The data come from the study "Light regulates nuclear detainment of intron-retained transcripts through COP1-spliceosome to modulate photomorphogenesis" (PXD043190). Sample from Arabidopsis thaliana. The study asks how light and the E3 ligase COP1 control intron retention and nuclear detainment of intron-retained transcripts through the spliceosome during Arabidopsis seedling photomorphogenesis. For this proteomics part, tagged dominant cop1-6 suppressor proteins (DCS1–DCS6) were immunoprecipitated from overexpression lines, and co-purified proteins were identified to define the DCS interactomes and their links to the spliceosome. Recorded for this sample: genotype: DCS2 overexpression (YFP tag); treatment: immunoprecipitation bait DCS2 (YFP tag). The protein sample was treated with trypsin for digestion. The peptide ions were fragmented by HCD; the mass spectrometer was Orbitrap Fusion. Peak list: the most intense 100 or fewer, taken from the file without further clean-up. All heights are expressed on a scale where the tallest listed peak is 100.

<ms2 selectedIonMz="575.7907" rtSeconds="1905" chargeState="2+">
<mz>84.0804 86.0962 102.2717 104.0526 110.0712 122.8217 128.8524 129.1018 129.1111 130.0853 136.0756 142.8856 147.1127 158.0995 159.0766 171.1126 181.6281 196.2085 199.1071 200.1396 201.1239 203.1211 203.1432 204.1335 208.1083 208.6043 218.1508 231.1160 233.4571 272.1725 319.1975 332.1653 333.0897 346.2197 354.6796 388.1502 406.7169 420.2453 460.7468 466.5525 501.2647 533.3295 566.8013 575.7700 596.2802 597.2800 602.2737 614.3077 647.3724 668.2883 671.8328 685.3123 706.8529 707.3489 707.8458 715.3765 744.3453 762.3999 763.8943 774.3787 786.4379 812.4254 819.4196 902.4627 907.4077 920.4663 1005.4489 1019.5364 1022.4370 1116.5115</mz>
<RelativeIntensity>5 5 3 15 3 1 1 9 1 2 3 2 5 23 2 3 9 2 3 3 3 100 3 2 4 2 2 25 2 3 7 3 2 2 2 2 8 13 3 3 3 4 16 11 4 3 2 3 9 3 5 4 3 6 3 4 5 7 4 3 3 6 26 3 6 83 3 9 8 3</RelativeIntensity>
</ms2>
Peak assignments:
* 84.0804 = imm(K-NH3)
* 86.0962 = imm(L/I)
* 104.0526 = imm(M)
* 129.1018 = y(1)-H2O
* 130.0853 = y(1)-NH3
* 147.1127 = y(1)
* 159.0766 = int. TG
* 200.1396 = y(2)-H2O
* 201.1239 = y(2)-NH3
* 203.1211 = a(2)
* 218.1508 = y(2)
* 231.1160 = b(2)
* 319.1975 = y(3)
* 332.1653 = b(3)
* 420.2453 = y(4)
* 501.2647 = y(10)-H2O++
* 533.3295 = y(5)
* 647.3724 = y(6)
* 762.3999 = y(7)
* 819.4196 = y(8)
* 902.4627 = y(9)-H2O
* 920.4663 = y(9)
* 1019.5364 = y(10)
Candidate sequences:
1. MVTGDNLTTAK [99%]
Theoretical neutral mass: 1149.5700 Da; Precursor mass error: -2.7 ppm; Share of listed intensity explained: 63%; Cleavages seen: 10 of 10; Order not shown by the fragments: none